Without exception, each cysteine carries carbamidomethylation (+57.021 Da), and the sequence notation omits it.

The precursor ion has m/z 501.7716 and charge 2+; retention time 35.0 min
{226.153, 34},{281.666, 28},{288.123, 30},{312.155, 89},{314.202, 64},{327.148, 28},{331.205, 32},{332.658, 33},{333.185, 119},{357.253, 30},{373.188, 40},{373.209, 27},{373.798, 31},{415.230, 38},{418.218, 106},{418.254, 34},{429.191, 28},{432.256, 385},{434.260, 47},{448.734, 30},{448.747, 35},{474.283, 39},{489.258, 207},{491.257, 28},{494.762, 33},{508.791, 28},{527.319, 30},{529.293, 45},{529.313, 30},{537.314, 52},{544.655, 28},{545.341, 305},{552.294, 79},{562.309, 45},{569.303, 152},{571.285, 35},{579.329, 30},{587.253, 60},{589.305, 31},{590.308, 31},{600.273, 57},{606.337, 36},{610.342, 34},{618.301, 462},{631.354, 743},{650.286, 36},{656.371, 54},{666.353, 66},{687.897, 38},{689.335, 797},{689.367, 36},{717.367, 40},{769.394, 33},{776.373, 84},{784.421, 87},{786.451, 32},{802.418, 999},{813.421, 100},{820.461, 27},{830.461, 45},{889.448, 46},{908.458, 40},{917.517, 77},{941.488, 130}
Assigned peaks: y3 = 418.218; y4 = 489.258; y5 = 618.301; y6 = 689.335; y7 = 802.418; b3 = 314.202; y7-H2O = 784.421
Assignment: SILAEAGWR
Est. probability: 98%
Mods: none
Formula: C45H71N13O13
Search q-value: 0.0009
Species: Caulobacter vibrioides
Measured neutral mass: 1001.529 Da

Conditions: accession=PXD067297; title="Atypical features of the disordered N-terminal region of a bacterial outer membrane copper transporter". Species of origin: Caulobacter vibrioides NA1000. The sample: strain: NA1000; medium: PYE. Proteolysis was carried out with trypsin. The experiment used timsTOF Pro as its mass spectrometer.